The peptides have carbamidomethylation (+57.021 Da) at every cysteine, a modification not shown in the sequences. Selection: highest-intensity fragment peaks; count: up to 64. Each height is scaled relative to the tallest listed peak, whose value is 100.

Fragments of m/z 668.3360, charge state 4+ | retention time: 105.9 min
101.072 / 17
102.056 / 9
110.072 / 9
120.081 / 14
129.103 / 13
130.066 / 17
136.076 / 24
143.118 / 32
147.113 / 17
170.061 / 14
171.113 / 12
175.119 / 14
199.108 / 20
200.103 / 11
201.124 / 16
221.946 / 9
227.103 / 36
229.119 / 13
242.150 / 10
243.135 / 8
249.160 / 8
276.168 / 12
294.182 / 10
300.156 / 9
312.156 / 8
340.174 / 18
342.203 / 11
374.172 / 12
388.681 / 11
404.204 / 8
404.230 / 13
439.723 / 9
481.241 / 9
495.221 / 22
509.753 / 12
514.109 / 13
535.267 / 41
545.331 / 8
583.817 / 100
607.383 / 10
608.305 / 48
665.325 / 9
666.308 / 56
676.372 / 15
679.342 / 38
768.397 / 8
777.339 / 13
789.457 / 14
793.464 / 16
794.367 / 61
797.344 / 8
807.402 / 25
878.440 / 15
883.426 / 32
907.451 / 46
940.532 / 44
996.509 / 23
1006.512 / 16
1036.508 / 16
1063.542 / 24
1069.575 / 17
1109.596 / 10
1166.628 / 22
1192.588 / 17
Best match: HEDLLAQATGIESLEGVLQMMQTR (0.99)
Modifications: none; Molecular formula: C112H188N32O39S2; Theoretical neutral mass: 2669.3153 Da; Precursor error: -0.1 ppm; Matched intensity: 58%; Bonds covered: 16 of 23; Taxon: Homo sapiens
Marked peaks:
ion	m/z
y(1)	175.119
y(2)	276.168
y(3)	404.230
y(4)	535.267
y(5)	666.308
y(6)	794.367
y(7)	907.451
y(8)	1006.512
y(9)	1063.542
y(10)	1192.588
y(18)^2	996.509
b(4)	495.221
b(5)	608.305
b(6)	679.342
b(6)^2	340.174
b(7)	807.402
b(7)^2	404.204
b(8)	878.440
b(8)^2	439.723
b(10)	1036.508
y(6)-17	777.339
y(6)-18^2	388.681
b(9)-18^2	481.241
b(10)-18^2	509.753
internal GI-28	143.118
internal GI	171.113
internal AQ	200.103
internal SL	201.124
internal DL	229.119
internal LQ	242.150
internal IE	243.135
internal GIE	300.156
internal DLL	342.203
imm Q	101.072
imm E	102.056
imm H	110.072

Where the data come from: The sample was obtained from Homo sapiens. Experimental condition: material: bladder tissue; method: LC-MS/MS, Q Exactive HF. Enzyme: trypsin. The fragments were produced by HCD.